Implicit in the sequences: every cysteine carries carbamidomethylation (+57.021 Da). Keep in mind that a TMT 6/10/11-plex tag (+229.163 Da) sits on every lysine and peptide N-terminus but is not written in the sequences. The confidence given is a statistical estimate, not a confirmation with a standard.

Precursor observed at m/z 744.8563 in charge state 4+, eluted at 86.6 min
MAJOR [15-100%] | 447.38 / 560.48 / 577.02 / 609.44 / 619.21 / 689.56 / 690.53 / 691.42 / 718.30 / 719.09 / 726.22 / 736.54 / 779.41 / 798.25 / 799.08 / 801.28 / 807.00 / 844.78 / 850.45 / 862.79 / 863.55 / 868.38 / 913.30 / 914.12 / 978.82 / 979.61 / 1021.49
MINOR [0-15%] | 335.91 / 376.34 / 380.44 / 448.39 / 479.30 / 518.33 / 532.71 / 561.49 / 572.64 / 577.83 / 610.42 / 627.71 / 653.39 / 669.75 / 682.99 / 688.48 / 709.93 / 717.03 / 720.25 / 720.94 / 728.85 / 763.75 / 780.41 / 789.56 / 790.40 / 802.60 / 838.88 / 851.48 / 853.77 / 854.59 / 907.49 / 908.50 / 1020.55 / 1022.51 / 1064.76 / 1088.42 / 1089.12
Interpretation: CQTCAGNMTECPGHFGHIELAK
Certainty: confident
Modifications: only the fixed ones
Molecular formula: C119[13C]8H200N34[15N]2O38S4
Calculated mass: 2975.3916 Da
Precursor mass error: +1.5 ppm
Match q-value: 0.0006
From protein: DNA-directed RNA polymerase II subunit RPB1 (POLR2A, P24928)
Protein positions: 71-92
Measured neutral mass: 2975.396 Da
Order taken from the database: C1-Q2, T3-C4, P12-H14, F15-H17
What each peak is:
| m/z | ion |
|---|---|
| 376.34 | y1 |
| 447.38 | y2 |
| 448.39 | y2 13C |
| 479.30 | y11(3+) |
| 518.33 | b2 |
| 560.48 | y3 |
| 561.49 | y3 13C |
| 572.64 | y8(2+) |
| 577.02 | b8(2+) |
| 689.56 | y4 |
| 690.53 | y4 13C |
| 718.30 | y11(2+) |
| 779.41 | b4 |
| 780.41 | b4 13C |
| 798.25 | y12(2+) |
| 802.60 | y5 |
| 850.45 | b5 |
| 851.48 | b5 13C |
| 862.79 | y13(2+) |
| 907.49 | b6 |
| 913.30 | y14(2+) |
| 978.82 | y15(2+) |
| 979.61 | y7-NH3 |
| 1021.49 | b7 |
| 1022.51 | b7 13C |

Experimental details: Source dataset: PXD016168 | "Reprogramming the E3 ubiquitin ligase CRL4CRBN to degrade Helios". Taxon: Homo sapiens. Sample details: run type: fraction series; strain: Jurkat; material: cells; health: T-cell acute lymphoblastic leukemia cell line; time: 4 hours; tmt channels: vehicle (DMSO) x3, ALV1 1 µM, ALV2 1 µM; fraction: 20. Protease used: trypsin. Fragmentation was carried out by CID, with Orbitrap Fusion Lumos as the instrument. Low-resolution MS/MS; allow 0.5 m/z on fragment masses.